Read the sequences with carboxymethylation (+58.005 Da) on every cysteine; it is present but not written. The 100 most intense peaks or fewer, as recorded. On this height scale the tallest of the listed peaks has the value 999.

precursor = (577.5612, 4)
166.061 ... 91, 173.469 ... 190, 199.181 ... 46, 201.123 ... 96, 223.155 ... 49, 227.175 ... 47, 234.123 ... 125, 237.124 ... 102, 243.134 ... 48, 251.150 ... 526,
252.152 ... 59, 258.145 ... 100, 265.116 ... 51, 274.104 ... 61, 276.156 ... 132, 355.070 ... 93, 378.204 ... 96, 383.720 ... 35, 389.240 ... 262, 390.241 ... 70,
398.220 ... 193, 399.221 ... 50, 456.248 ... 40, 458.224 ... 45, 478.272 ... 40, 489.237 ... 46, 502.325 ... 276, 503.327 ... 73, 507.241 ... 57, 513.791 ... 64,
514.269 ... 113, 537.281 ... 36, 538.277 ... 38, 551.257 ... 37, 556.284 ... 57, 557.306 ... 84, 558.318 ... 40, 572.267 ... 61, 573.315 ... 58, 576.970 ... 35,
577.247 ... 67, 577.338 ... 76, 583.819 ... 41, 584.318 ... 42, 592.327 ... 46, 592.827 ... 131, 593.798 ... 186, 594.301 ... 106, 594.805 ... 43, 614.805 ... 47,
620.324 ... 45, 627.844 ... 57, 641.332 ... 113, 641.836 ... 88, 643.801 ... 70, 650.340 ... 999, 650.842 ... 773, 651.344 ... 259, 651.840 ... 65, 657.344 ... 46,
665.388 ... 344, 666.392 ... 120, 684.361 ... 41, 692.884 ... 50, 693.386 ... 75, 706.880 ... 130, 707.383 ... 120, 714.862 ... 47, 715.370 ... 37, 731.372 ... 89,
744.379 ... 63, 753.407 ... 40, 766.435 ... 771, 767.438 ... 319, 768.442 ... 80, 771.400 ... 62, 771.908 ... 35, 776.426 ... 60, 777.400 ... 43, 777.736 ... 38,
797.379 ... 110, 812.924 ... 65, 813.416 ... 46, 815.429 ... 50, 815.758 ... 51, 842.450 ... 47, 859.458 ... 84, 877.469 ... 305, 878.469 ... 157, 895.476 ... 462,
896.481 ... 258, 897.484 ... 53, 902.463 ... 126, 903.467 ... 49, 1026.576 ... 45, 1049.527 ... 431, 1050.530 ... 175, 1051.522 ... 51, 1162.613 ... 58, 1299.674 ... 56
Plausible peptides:
- IHFGTTGKLASADIETYLLEK, high, 99%
Formula: C105H167N25O33
Monoisotopic mass: 2306.2158 Da
Mass error: -0.1 ppm
Explained intensity: 69%
Bond coverage: 15 of 20
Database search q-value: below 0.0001
Order not shown by the fragments: I1-H2, G4-T5, T6-K8, E20-K21
Fragment assignments: internal LL-CO = 199.181, a(2) = 223.155, internal LL = 227.175, internal TY-CO = 237.124, internal IE = 243.134, b(2) = 251.150, b(2) iso1 = 252.152, y(2)-H2O = 258.145, internal TY = 265.116, internal SAD = 274.104, y(2) = 276.156, internal TYL = 378.204, y(6)^2 = 383.720, y(3) = 389.240, internal YLL = 390.241, b(3) = 398.220, b(3) iso1 = 399.221, b(9)^2 = 478.272, y(4) = 502.325, y(4) iso1 = 503.327, b(10)^2 = 513.791, b(5)-H2O = 538.277, b(5) = 556.284, b(11)^2 = 557.306, b(12)-H2O^2 = 583.819, b(12)-NH3^2 = 584.318, b(12)^2 = 592.827, y(11)^2 = 641.332, y(11)^2 iso1 = 641.836, b(13)^2 = 650.340, b(13)^2 iso1 = 650.842, b(13)^2 iso2 = 651.344, b(13)^2 iso3 = 651.840, y(5) = 665.388, y(5) iso1 = 666.392, b(14)^2 = 706.880, b(14)^2 iso1 = 707.383, y(6) = 766.435, y(6) iso1 = 767.438, y(6) iso2 = 768.442, b(15)^2 = 771.400, b(15)^2 iso1 = 771.908, b(16)-H2O^2 = 812.924, b(8) = 842.450, y(7)-H2O = 877.469, y(7)-H2O iso1 = 878.469, y(7) = 895.476, y(7) iso1 = 896.481, y(7) iso2 = 897.484, b(10) = 1026.576, b(13) = 1299.674

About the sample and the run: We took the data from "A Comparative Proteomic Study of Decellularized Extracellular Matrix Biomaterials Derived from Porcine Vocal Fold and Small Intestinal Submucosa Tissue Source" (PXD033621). The biological material was derived from Sus scrofa. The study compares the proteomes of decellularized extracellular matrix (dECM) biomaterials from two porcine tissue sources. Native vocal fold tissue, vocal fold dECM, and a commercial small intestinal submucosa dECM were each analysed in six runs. The sample: material: vocal fold; treatment: native (not decellularized). Protease for the digest: trypsin. Spectrometer: Orbitrap Fusion.